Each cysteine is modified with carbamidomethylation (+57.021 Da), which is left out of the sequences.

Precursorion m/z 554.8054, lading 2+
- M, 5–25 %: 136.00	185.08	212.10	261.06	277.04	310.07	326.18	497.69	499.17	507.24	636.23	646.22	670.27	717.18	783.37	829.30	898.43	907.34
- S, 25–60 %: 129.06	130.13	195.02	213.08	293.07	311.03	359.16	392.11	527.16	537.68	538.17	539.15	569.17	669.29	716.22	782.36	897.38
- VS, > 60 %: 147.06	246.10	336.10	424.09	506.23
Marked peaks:
147.06,y1
246.10,y2
359.16,y3
506.23,y4
669.29,y5
782.36,y6
392.11,y6++
897.38,y7
497.69,y8++
212.10,b2
129.06,y1-H2O
195.02,b2-NH3
310.07,b3-NH3
136.00,imm(Y)
507.24,y4 13C
670.27,y5 13C
783.37,y6 13C
898.43,y7 13C
Peptide: NPDLYFIVK (very strong, 99%)
Modifications: none
Calculated mass: 1107.5964 Da
Precursor error: -0.2 ppm
Intensity explained: 51%
Bonds covered: 8 of 8
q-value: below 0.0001
From protein: Uncharacterized protein (Tery_4957, Q10V53)
Position in protein: 77-85
Organism: Trichodesmium erythraeum
Precursor neutral mass: 1107.596 Da
Residues the ladder does not order: none

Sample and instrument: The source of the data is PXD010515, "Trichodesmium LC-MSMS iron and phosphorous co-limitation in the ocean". Organism(s): Trichodesmium erythraeum IMS101. Conditions of this sample: strain: IMS101. Protein digestion was performed with trypsin. Which instrument? Orbitrap Fusion. MS2 resolution: low (0.5 m/z tolerance).